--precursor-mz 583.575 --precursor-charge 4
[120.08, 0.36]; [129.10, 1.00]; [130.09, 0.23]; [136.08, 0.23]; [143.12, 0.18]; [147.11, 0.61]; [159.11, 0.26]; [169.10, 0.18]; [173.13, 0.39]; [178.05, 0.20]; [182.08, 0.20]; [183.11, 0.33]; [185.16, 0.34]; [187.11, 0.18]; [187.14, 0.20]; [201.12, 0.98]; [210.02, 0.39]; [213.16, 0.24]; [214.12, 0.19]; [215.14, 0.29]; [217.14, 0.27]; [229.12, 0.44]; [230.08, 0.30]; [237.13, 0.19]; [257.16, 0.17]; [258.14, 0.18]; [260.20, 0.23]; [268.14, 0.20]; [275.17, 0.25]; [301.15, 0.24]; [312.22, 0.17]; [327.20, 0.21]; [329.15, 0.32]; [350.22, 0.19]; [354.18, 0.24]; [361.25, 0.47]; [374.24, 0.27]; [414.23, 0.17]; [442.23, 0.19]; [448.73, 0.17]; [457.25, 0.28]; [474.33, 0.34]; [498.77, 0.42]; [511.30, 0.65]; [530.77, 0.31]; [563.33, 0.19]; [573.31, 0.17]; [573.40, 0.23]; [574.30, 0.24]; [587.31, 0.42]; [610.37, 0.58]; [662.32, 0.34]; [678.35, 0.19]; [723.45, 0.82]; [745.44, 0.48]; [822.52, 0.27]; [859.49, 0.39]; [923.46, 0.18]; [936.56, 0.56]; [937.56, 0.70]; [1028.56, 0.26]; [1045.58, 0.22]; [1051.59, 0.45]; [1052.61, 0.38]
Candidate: KVAGM(ox)AKPNM(ox)IISVNGDVITIK
Probability correct: 99%
Calculated mass: 2330.2702 Da; Bond coverage: 12 of 21; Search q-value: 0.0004; From protein: Fatty acid-binding protein, adipocyte (FABP4, P15090); Protein's organism: Homo sapiens; Observed mass: 2330.271 Da; Order not shown by the fragments: K1-A6, K7-N9, S13-V14, G16-D17
Explained peaks: [(147.11, "y1"), (260.20, "y2"), (361.25, "y3"), (474.33, "y4"), (573.40, "y5"), (745.44, "y7"), (859.49, "y8"), (1045.58, "y10"), (574.30, "b6"), (457.25, "b9++"), (530.77, "b10++"), (354.18, "b10+++"), (587.31, "b11++"), (129.10, "y1-H2O"), (130.09, "y1-NH3"), (1028.56, "y10-NH3"), (448.73, "b9-NH3++"), (301.15, "int. SVN"), (414.23, "int. ISVN")]

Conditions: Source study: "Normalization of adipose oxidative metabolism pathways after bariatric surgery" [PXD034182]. Source organism: Homo sapiens. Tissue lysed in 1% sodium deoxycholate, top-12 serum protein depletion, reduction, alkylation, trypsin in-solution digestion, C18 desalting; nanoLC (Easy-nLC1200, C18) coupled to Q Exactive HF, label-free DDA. Experimental condition: material: subcutaneous abdominal adipose tissue; clinical group: morbid obesity; time: baseline (at surgery). Protein digestion was performed with trypsin. Instrument = Q Exactive HF; fragmentation = HCD.